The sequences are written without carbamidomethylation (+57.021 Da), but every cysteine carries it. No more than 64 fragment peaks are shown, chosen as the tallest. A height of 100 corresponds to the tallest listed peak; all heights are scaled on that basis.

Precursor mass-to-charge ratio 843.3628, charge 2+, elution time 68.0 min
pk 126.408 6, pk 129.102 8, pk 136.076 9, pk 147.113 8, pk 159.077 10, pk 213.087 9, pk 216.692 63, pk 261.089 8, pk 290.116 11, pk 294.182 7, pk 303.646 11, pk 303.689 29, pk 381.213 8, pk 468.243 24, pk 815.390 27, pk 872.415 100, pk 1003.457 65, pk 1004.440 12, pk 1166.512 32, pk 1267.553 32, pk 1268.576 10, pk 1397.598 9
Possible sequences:
1. TGMETYMGPSYSSFK (99%)
Fragment ions:
147.113 y1
294.182 y2
381.213 y3
468.243 y4
815.390 y7
872.415 y8
1003.457 y9
1166.512 y10
1267.553 y11
159.077 b2
290.116 b3
129.102 y1-18
261.089 internal ME
136.076 Y immonium

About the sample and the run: The sample material stems from Streptococcus mutans serotype C. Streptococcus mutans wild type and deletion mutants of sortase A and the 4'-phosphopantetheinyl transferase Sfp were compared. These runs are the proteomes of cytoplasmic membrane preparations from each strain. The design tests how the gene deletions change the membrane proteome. Recorded for this sample: material: cytoplasmic membrane; medium: Terleckyj defined medium; genotype: wild type. The digestion used trypsin. Instrument | Q Exactive HF.